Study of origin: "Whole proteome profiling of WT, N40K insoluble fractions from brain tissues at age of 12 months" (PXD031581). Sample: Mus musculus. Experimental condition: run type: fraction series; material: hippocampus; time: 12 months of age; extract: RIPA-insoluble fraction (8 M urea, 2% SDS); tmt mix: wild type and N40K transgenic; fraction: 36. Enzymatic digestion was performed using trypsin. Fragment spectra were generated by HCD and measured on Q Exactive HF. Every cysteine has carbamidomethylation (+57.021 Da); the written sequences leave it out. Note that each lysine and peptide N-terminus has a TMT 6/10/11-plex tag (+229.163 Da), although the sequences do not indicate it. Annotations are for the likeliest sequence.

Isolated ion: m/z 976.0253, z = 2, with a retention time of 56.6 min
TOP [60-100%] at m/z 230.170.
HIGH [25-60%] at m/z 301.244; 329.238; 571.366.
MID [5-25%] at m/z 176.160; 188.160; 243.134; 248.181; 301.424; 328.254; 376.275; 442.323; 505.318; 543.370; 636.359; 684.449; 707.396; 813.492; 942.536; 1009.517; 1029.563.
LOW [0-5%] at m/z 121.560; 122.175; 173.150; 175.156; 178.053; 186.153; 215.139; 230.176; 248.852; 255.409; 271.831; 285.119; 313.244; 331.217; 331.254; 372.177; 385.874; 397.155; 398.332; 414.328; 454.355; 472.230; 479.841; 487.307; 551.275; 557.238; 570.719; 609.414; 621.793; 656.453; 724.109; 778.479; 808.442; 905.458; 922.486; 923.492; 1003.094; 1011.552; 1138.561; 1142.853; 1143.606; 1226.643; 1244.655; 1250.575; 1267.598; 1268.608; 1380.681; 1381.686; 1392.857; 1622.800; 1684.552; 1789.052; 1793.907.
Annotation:
m/z 376.275: y1+ +K
m/z 505.318: y2+ +E
m/z 636.359: y3+ +M
m/z 707.396: y4+ +A
m/z 808.442: y5+ +T
m/z 922.486: y6+ +N
m/z 1009.517: y7+ +S
m/z 1138.561: y8+ +E
m/z 1267.598: y9+ +E
m/z 1380.681: y10+ +L
m/z 1622.800: y12+ +LE
m/z 329.238: b1+ +V
m/z 442.323: b2+ +L
m/z 571.366: b3+ +E
m/z 684.449: b4+ +L
m/z 813.492: b5+ +E
m/z 942.536: b6+ +E
m/z 1029.563: b7+ +S
m/z 1143.606: b8+ +N
m/z 1244.655: b9+ +T
m/z 487.307: y2-H2O+
m/z 905.458: y6-NH3+
m/z 1250.575: y9-NH3+
m/z 1011.552: b7-H2O+
m/z 1226.643: b9-H2O+
m/z 301.244: a1+
m/z 414.328: a2+
m/z 543.370: a3+
m/z 656.453: a4+
m/z 215.139: LE-CO internal
m/z 243.134: LE internal
m/z 372.177: ELE internal
m/z 230.170: whole tag
m/z 1268.608: y9+ iso1
m/z 1381.686: y10+ iso1
Top candidate: VLELEESNTAMEK (near certain, 99%)
Molecular formula: C78[13C]8H145N17[15N]2O29S
Calculated monoisotopic mass: 1950.0385 Da
Backbone bonds with an ion: 12 of 12
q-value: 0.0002
Species: Mus musculus
Precursor neutral mass: 1950.036 Da